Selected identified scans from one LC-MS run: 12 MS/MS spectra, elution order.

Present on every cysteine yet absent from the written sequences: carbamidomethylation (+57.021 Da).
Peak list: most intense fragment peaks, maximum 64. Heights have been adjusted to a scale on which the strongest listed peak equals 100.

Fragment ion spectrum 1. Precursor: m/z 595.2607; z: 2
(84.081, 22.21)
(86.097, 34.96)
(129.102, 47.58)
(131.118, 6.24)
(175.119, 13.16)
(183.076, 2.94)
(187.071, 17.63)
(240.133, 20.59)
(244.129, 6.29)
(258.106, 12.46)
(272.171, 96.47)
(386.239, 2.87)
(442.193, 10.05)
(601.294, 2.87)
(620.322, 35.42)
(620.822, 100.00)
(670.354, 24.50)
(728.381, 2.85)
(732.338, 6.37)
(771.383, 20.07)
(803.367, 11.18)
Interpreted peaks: 175.12 = y1 +R | 272.17 = y2 +P | 601.29 = y5 +VDD | 732.34 = y6 +M | 803.37 = y7 +A | 258.11 = b3 +EAG | 183.08 = b2-H2O
Rank 1: EAGEAMVDDPR - confident, 99%
Mods: none | Formula: C47H76N14O20S | Calculated mass: 1188.5081 Da | Protein match: aldehyde dehydrogenase (NAD(+)) (amaB, Q88CC3) | Precursor neutral mass: 1188.507 Da

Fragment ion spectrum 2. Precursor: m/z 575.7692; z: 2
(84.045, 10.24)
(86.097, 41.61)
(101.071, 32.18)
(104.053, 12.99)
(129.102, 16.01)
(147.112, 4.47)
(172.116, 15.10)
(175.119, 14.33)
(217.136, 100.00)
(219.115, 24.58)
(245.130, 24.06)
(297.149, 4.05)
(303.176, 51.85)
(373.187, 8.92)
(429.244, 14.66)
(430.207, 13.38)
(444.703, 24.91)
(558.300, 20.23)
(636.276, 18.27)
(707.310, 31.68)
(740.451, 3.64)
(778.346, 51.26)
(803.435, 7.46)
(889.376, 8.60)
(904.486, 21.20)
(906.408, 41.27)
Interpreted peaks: 175.12 = y1 +R | 303.18 = y2 +Q | 636.28 = y5 +SMD | 707.31 = y6 +A | 778.35 = y7 +A | 906.41 = y8 +Q | 245.13 = b2 +MI | 373.19 = b3 +Q | 889.38 = y8-NH3 | 444.70 = y8-H2O++ | 217.14 = a2 | 84.05 = imm(Q-NH3) | 86.10 = imm(L/I) | 101.07 = imm(Q) | 104.05 = imm(M)
Rank 1: MIQAASMDQR - confident, 99%
Mods: none | Formula: C45H79N15O16S2 | Calculated mass: 1149.5271 Da | Protein match: histidine kinase (PP_3761, Q88GG3) | Precursor neutral mass: 1149.524 Da

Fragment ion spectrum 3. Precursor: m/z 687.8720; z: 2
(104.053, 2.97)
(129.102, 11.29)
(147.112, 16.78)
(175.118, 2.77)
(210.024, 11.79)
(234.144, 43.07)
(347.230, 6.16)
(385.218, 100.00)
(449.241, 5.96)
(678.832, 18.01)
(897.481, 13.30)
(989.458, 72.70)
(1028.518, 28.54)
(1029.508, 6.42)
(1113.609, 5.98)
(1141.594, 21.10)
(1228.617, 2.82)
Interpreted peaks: 147.11 = y1 +K | 234.14 = y2 +S | 347.23 = y3 +L | 897.48 = b8 | 449.24 = b8++ | 1028.52 = b9 +M | 1141.59 = b10 +L | 1228.62 = b11 +S | 129.10 = y1-H2O | 1113.61 = a10 | 104.05 = imm(M)
Rank 1: LIRQEGEAMLSK - probable, 90%
Mods: none | Formula: C58H103N17O19S | Calculated mass: 1373.7337 Da | Protein match: Ribosomal RNA large subunit methyltransferase H (rlmH, Q88DL7) | Precursor neutral mass: 1373.729 Da

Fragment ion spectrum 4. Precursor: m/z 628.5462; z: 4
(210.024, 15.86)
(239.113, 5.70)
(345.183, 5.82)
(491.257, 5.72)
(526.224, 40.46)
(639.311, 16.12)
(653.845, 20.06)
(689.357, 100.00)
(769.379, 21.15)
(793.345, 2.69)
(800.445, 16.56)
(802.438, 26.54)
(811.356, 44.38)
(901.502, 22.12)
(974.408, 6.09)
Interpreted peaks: 491.26 = y5 | 689.36 = y7 +PT | 345.18 = y7++ | 802.44 = y8 +L | 901.50 = y9 +V | 653.85 = y13++ | 769.38 = y15++ +CA | 239.11 = b2 +HT | 526.22 = b5 +SEA | 639.31 = b6 +L | 811.36 = b8 +GD | 974.41 = b9 +Y | 793.35 = b8-H2O
Rank 1: HTSEALGDYCAGPNHVLPTSGTAR - probable, 90%
Mods: only the fixed ones | Formula: C105H163N33O37S | Calculated mass: 2510.1608 Da | Protein match: Histidinol dehydrogenase (hisD, P59400) | Precursor neutral mass: 2510.156 Da

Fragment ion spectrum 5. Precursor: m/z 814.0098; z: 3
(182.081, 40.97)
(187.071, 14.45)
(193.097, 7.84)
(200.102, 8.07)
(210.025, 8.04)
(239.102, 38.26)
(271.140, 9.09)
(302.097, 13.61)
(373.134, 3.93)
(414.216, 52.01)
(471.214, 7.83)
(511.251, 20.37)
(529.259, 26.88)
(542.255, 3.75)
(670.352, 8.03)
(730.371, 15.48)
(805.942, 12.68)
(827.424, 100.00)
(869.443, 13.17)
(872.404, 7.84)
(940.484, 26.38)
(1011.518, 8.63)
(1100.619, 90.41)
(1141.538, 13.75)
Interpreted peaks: 182.08 = y1 +Y | 239.10 = y2 +G | 200.10 = b3 +AGA | 271.14 = b4 +A | 471.21 = b6 +AE | 542.26 = b7 +A | 869.44 = b11 | 940.48 = b12 +A | 1011.52 = b13 +A | 302.10 = internal DAD | 373.13 = internal ADAD
Rank 1: AGAAAEAGKAAAAEADADDMADADAGY - probable, 90%
Mods: none | Formula: C98H150N28O43S | Calculated mass: 2439.0132 Da | Protein match: Protein RecA (recA, Q88ME4) | Precursor neutral mass: 2439.008 Da

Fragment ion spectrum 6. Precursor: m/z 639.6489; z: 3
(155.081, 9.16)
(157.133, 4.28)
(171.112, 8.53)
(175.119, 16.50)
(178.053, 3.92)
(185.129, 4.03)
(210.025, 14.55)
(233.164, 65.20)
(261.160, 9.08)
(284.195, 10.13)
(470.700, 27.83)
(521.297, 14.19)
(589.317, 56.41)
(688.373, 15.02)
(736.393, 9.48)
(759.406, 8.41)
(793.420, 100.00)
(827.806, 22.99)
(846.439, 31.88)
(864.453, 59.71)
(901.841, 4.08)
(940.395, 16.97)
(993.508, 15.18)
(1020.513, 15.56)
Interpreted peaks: 175.12 = y1 +R | 736.39 = y6 | 793.42 = y7 +G | 864.45 = y8 +A | 940.40 = b8 | 470.70 = b8++ | 846.44 = y8-H2O | 157.13 = internal LA-CO | 185.13 = internal LA
Rank 1: HKEESAEELAGFTEALR - probable, 90%
Mods: none | Formula: C82H129N23O30 | Calculated mass: 1915.9276 Da | Protein match: Glycosyl transferase (PP_3997, Q88FT5) | Precursor neutral mass: 1915.925 Da

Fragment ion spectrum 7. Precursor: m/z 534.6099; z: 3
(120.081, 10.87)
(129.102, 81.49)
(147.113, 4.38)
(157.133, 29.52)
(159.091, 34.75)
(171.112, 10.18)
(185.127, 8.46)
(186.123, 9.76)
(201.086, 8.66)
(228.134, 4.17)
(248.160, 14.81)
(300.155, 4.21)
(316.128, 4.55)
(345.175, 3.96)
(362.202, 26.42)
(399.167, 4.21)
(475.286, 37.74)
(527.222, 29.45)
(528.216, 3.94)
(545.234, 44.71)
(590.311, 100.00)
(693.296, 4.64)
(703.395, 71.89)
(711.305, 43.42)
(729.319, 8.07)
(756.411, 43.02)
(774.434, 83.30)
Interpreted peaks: 147.11 = y1 +K | 248.16 = y2 +T | 362.20 = y3 +N | 475.29 = y4 +L | 590.31 = y5 +D | 703.40 = y6 +L | 774.43 = y7 +A | 545.23 = b4 | 729.32 = b6 +PS | 129.10 = y1-H2O | 345.18 = y3-NH3 | 399.17 = b3-NH3 | 527.22 = b4-H2O | 711.31 = b6-H2O | 157.13 = internal AL-CO | 171.11 = internal VA | 185.13 = internal AL | 228.13 = internal LN | 300.16 = internal ALD | 316.13 = internal WE | 159.09 = imm(W)
Rank 1: QTWEPSVALDLNTK - confident, 99%
Mods: none | Formula: C71H112N18O24 | Calculated mass: 1600.8097 Da | Protein match: Protein-export protein SecB (secB, Q88CX7) | Precursor neutral mass: 1600.808 Da

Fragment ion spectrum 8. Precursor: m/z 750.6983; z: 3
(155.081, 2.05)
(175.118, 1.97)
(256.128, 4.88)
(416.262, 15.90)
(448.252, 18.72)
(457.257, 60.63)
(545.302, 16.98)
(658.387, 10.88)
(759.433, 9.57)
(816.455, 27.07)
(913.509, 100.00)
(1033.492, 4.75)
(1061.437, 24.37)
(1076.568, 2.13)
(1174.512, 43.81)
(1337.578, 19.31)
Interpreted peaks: 175.12 = y1 +R | 416.26 = y4 +GAL | 545.30 = y5 +E | 658.39 = y6 +L | 759.43 = y7 +T | 816.46 = y8 +G | 913.51 = y9 +P | 457.26 = y9++ | 1076.57 = y10 +Y | 1061.44 = b10 | 1174.51 = b11 +L | 1337.58 = b12 +Y | 448.25 = y9-H2O++ | 155.08 = internal PG | 256.13 = internal PGT
Rank 1: MTFAGEHTDALYPGTLEGALR - probable, 90%
Mods: none | Formula: C99H152N26O32S | Calculated mass: 2249.0787 Da | Protein match: Tryptophan 2-monooxygenase (PP_4983, Q88D45) | Precursor neutral mass: 2249.073 Da

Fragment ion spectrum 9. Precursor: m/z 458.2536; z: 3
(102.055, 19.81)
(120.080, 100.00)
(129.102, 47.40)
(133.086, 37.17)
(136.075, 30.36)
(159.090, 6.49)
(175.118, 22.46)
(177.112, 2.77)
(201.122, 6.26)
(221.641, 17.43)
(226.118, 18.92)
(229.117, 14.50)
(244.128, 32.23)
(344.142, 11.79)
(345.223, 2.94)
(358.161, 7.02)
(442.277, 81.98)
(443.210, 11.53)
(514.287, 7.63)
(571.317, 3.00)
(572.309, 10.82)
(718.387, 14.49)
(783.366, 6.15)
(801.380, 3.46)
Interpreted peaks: 175.12 = y1 +R | 345.22 = y3 +LG | 442.28 = y4 +P | 221.64 = y4++ | 571.32 = y5 +E | 718.39 = y6 +F | 229.12 = b2 +ID | 358.16 = b3 +E | 201.12 = a2 | 344.14 = internal DEV | 443.21 = internal DEVV | 102.06 = imm(E) | 120.08 = imm(F)
Rank 1: IDEVVVFEPLGR - confident, 99%
Mods: none | Formula: C63H101N15O19 | Calculated mass: 1371.7398 Da | Protein match: Chaperone protein ClpB (clpB, Q88Q71) | Precursor neutral mass: 1371.739 Da

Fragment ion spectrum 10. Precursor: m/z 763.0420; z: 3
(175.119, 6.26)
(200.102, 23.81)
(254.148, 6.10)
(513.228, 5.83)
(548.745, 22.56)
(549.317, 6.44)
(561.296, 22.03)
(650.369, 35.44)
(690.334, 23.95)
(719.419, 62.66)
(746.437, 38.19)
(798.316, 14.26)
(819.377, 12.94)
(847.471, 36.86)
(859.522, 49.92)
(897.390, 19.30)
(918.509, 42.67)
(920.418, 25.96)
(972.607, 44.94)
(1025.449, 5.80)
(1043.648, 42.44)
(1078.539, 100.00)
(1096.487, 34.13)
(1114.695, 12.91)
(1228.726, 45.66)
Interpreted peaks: 175.12 = y1 +R | 549.32 = y4 +NLF | 719.42 = y6 +GI | 847.47 = y7 +Q | 918.51 = y8 +A | 1078.54 = y9 +C | 798.32 = b7 | 897.39 = b8 +V | 1025.45 = b9 +Q | 513.23 = b9++ | 1096.49 = b10 +A | 548.75 = b10++
Rank 1: (-17.03)-QEGKQDEVQAICAQGINLFR - confident, 99%
Mods: cyclisation to pyroglutamate on the N-terminus | Formula: C97H155N29O33S | Calculated mass: 2286.1063 Da | Protein match: Methionine--tRNA ligase (metG, Q88NV7) | Precursor neutral mass: 2286.104 Da
Likely co-fragmented peptide: AGAVNAALLSASILGAK (2+, m/z 763.95): 200.10 = b3 | 746.44 = y8 | 859.52 = y9 | 972.61 = y10 | 1228.73 = y13

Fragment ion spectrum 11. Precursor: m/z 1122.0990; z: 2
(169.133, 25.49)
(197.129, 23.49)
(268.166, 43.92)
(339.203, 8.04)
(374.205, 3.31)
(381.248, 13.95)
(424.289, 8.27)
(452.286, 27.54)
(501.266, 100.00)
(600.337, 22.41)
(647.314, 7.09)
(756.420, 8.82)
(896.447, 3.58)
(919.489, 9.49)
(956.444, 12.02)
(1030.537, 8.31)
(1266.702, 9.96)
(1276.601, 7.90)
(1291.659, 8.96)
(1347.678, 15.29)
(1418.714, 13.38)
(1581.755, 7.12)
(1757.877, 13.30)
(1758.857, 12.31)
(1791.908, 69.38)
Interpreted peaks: 501.27 = y5 | 600.34 = y6 +V | 756.42 = y8 +GV | 919.49 = y9 +Y | 1347.68 = y13 | 1418.71 = y14 +A | 1581.76 = y15 +Y | 1791.91 = y17 +PL | 896.45 = y17++ | 381.25 = b4 | 452.29 = b5 +A | 424.29 = a5 | 169.13 = internal PV-CO | 197.13 = internal PV | 268.17 = internal APV | 339.20 = internal APVA | 374.21 = internal PLY
Rank 1: LAPVAPLYAADELYGVVPADAK - probable, 90%
Mods: none | Formula: C105H163N23O31 | Calculated mass: 2242.1885 Da | Protein match: Methylcrotonyl-CoA carboxylase biotin-containing subunit beta (mccB, Q88FM4) | Precursor neutral mass: 2242.183 Da

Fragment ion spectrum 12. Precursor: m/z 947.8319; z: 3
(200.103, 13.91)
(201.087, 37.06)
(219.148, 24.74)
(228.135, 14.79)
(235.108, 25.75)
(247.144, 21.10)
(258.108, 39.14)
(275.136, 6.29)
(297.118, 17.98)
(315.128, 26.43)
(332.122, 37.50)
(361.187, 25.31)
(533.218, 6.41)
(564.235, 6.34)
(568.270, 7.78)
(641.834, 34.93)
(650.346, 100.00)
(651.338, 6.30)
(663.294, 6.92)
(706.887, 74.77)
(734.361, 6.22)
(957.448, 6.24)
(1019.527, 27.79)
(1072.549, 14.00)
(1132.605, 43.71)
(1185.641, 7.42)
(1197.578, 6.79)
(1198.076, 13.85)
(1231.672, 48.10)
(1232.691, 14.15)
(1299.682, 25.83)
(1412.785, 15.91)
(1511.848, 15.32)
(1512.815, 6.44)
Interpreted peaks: 275.14 = y3 +GQA | 533.22 = y5 +EE | 247.14 = b2 +VF | 361.19 = b3 +N | 734.36 = b6 +MNK | 1072.55 = b10 | 1185.64 = b11 +L | 1299.68 = b12 +N | 650.35 = b12++ | 1412.79 = b13 +I | 706.89 = b13++ | 1511.85 = b14 +V | 200.10 = y2-H2O | 201.09 = y2-NH3 | 258.11 = y3-NH3 | 641.83 = b12-NH3++ | 219.15 = a2 | 228.14 = internal LN | 297.12 = internal EGQ-H2O | 315.13 = internal EGQ
Rank 1: VFNMNKPGALLNIVVGGAEGTLIEEGQA - probable, 90%
Mods: none | Formula: C125H205N33O40S | Calculated mass: 2840.4742 Da | Protein match: Uridylate kinase (pyrH, Q88MH8) | Precursor neutral mass: 2840.474 Da
Likely co-fragmented peptide: VSDDFVVLEVSDTVELK (2+, m/z 947.49): 663.29 = b6 | 1019.53 = y9 | 1132.61 = y10 | 1231.67 = y11

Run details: Biological source: Pseudomonas putida KT2440. Experimental condition: strain: PaW85 (KT2440 isogenic); material: whole cells; genotype: rluA deletion; medium: M9 glucose + casamino acids; time: mid-log phase. Proteins were cut into peptides with trypsin. Acquired on LTQ Orbitrap XL.